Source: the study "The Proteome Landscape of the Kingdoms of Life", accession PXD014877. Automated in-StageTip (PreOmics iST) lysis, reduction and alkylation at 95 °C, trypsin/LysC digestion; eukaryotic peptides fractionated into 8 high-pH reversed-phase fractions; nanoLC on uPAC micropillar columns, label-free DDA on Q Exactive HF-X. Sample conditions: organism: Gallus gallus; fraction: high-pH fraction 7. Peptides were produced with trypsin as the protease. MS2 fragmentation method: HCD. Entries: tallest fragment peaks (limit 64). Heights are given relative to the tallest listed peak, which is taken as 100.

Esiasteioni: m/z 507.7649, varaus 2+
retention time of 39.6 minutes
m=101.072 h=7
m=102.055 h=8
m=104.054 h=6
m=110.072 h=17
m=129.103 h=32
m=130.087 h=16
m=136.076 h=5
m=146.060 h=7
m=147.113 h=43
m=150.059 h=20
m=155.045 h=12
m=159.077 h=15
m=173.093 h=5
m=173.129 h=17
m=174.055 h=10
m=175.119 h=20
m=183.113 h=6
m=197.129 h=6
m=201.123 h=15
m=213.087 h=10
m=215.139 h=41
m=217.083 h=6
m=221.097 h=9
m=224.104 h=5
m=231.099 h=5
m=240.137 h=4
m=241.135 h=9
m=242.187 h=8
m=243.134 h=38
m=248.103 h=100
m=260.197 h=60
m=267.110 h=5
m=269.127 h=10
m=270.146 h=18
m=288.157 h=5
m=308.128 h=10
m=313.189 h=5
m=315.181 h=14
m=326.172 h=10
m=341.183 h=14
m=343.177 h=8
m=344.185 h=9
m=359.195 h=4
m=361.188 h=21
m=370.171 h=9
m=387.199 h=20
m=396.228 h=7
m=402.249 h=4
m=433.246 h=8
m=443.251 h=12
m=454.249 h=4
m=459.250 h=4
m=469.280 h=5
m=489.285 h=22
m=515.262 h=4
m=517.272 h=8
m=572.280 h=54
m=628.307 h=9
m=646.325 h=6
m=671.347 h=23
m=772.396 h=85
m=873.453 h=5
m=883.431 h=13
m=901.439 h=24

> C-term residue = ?
It is arginine (R).

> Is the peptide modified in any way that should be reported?
None.

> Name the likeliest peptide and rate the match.
IETVGQPDR - 0.99

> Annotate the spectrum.
101.07 imm(Q); 102.06 imm(E); 175.12 y_1; 215.14 a_2; 243.13 b_2; 326.17 b_3-H2O; 344.19 b_3; 370.17 y_3-NH3; 387.20 y_3; 443.25 b_4; 515.26 y_4; 572.28 y_5; 671.35 y_6; 772.40 y_7; 883.43 y_8-H2O; 901.44 y_8

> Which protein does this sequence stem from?
Cytokine receptor-like factor 3 (CRLF3, A0A8V1ADY2, Gallus gallus), residues 331 to 339.

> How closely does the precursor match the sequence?
The m/z calculates to 507.7644, so the error is +1.1 ppm.